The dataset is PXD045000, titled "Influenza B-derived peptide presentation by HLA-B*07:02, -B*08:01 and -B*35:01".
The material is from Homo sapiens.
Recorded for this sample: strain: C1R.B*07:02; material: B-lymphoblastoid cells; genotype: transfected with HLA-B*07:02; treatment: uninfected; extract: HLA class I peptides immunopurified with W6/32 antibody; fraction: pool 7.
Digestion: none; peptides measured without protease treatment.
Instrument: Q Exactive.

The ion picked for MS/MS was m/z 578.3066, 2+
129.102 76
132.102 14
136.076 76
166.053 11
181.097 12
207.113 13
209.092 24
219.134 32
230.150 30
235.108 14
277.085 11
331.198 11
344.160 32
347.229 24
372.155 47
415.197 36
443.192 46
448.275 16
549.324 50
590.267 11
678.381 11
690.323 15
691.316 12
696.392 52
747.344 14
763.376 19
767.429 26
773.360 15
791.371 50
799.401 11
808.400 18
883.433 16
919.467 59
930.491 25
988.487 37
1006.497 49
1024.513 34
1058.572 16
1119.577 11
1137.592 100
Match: QPYAFTTKSL
Probability: 0.99
Next best: none
Molecular formula: C54H82N12O16 | Monoisotopic mass: 1154.5972 Da | Precursor error: +1.3 ppm | Share of listed intensity explained: 62% | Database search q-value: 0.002 | Residues the ladder does not order: Q1-P2
Assignments: y1 132.102, y2 219.134, y3 347.229, y4 448.275, y5 549.324, y6 696.392, y7 767.429, y8 930.491, b9 1024.513, y6-H2O 678.381, b2-NH3 209.092, b3-NH3 372.155, b4-NH3 443.192, b5-NH3 590.267, b6-H2O 690.323, b7-H2O 791.371, b8-H2O 919.467, b9-H2O 1006.497, internal-YA-CO 207.113, internal-TK 230.150, internal-YA 235.108, internal-TTK 331.198, Imm-Y 136.076